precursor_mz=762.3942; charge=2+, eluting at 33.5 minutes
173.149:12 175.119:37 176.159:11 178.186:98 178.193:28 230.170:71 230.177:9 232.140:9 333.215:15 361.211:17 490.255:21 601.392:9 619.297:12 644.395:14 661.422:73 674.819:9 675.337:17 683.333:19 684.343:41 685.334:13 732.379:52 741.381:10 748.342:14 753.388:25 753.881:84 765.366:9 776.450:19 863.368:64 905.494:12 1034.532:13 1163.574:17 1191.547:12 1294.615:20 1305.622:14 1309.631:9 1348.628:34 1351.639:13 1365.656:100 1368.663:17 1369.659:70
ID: [TMT6plex]-MEEEDK[TMT6plex]ER [99%]
Modified residues: a TMT 6/10/11-plex tag on the N-terminus and a TMT 6/10/11-plex tag on K6 | Molecular formula: C57[13C]8H108N14[15N]2O23S | Monoisotopic mass: 1522.7703 Da | Error: +2.3 ppm | Bonds covered: 6 of 7 | Protein: Caldesmon (CALD1, Q05682) | Taxon: Homo sapiens | Precursor neutral mass: 1522.774 Da | Residues the ladder does not order: K6-E7
Peaks accounted for: 753.881 [precursor-NH3 2+], 661.422 [y3], 230.170 [whole tag], 863.368 [b5], 175.119 [y1], 753.388 [precursor-H2O 2+], 490.255 [b2], 776.450 [y4], 361.211 [b1], 1163.574 [y7], 675.337 [b7 2+], 333.215 [a1], 644.395 [y3-NH3], 748.342 [b4], 1034.532 [y6], 905.494 [y5], 619.297 [b3]

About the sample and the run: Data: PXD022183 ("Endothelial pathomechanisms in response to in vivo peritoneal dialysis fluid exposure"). Taxonomy: Homo sapiens. Cleavage enzyme: trypsin. Fragment spectra were generated by HCD and measured on Q Exactive.